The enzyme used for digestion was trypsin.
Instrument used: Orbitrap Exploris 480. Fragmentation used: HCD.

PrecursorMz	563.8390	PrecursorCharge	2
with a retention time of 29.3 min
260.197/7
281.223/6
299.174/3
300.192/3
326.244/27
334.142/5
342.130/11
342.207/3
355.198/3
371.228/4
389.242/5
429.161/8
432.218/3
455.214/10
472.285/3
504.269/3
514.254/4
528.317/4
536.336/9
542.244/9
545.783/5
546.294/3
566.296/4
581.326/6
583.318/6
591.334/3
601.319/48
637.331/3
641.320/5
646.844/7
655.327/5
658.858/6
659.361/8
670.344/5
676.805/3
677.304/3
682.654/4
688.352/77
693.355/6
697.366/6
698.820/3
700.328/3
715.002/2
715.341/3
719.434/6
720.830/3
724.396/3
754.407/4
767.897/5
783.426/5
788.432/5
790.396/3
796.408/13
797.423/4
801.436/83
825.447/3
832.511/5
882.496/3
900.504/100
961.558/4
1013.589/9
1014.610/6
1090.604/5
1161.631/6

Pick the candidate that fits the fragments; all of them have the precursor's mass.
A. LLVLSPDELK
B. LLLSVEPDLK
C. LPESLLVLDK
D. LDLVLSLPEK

(A)
The b and y ion matches total 9 for A, 5 for B, 1 for C and 2 for D.

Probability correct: 99%
Explained peaks:
mz,ion
260.197,y2
300.192,int(VLS)
326.244,b3
342.130,int(PDE)
371.228,y3-H2O
389.242,y3
429.161,int(SPDE)
455.214,int(PDEL)
504.269,y4
601.319,y5
670.344,y6-H2O
688.352,y6
783.426,y7-H2O
801.436,y7
882.496,y8-H2O
900.504,y8
1013.589,y9